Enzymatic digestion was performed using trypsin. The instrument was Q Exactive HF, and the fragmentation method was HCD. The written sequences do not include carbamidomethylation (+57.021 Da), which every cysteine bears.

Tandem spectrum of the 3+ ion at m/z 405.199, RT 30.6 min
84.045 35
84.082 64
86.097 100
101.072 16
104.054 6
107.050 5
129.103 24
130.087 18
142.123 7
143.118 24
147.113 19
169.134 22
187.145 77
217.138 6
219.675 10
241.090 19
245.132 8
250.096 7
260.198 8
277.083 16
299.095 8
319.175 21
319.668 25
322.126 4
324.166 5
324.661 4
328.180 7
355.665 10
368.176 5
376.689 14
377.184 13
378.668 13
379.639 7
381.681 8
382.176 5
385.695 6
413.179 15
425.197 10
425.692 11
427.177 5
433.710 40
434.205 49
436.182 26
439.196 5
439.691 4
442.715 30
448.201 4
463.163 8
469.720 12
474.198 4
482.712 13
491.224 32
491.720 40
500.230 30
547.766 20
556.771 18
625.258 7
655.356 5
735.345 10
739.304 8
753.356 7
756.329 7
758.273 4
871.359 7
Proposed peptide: unknown
Neutral mass: 1212.575 Da